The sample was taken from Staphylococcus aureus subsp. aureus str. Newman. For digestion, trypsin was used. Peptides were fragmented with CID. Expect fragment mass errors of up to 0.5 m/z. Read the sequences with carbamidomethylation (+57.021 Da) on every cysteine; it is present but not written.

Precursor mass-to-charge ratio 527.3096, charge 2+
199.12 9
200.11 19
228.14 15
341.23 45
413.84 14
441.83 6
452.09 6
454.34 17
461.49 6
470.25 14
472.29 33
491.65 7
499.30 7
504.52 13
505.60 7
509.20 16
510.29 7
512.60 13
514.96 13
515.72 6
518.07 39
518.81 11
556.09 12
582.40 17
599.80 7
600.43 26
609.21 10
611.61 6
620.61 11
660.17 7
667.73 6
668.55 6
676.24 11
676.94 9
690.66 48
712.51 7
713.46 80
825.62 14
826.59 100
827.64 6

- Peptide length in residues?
  9 residues.

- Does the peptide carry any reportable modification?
  The answer is no.

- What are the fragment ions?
  200.11 (a2), 228.14 (b2), 341.23 (b3), 413.84 (y7 2+), 454.34 (b4), 470.25 (y8 2+), 472.29 (y4), 518.07 (precursor-H2O 2+), 582.40 (b5), 600.43 (y5), 713.46 (y6), 826.59 (y7), 827.64 (y7 13C)

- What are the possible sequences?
  NLLLQPPMK - 0.99